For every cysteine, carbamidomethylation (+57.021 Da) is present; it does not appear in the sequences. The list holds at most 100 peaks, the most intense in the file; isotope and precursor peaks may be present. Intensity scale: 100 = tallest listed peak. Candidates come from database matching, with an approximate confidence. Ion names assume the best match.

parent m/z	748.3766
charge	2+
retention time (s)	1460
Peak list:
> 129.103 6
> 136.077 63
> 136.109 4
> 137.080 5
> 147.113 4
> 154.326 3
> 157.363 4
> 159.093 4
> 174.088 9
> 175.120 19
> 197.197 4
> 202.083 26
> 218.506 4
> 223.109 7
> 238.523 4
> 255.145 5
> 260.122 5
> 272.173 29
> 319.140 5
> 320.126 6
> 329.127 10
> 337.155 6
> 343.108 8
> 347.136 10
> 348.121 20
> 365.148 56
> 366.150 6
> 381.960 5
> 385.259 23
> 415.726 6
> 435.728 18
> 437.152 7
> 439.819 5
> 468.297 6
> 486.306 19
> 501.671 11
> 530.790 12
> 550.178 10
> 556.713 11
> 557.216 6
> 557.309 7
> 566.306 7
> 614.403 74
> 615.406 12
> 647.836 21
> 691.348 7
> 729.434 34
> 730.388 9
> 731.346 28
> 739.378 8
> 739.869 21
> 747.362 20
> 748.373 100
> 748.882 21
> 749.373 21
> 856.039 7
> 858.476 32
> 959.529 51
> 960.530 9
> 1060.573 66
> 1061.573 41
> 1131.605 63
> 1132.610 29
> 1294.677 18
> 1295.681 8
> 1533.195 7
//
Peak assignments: Imm-Y 136.077, Imm-Y 13C 137.080, a(2) 174.088, y(1) 175.120, b(2) 202.083, y(2)-NH3 255.145, y(2) 272.173, a(3) 337.155, b(3)-H2O 347.136, b(3)-NH3 348.121, b(3) 365.148, b(3) 13C 366.150, y(3) 385.259, y(4)-H2O 468.297, y(4) 486.306, y(9)²⁺ 530.790, y(10)-H2O²⁺ 557.309, y(10)²⁺ 566.306, y(5) 614.403, y(5) 13C 615.406, y(11)²⁺ 647.836, y(12)²⁺ 691.348, y(6) 729.434, parent-H2O²⁺ 739.378, parent-NH3²⁺ 739.869, parent²⁺ 748.373, y(7) 858.476, y(8) 959.529, y(8) 13C 960.530, y(9) 1060.573, y(9) 13C 1061.573, y(10) 1131.605, y(10) 13C 1132.610, y(11) 1294.677, y(11) 13C 1295.681
What it could be:
  NSYATTEN[+0.9840]KTLPR (confidence 99%)
Mods: deamidation on N8
Formula: C63H102N18O24
Backbone bonds with an ion: 12 of 12
Neutral mass: 1494.739 Da

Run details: Sample from Homo sapiens. Digestion protease: trypsin. Acquired with HCD fragmentation.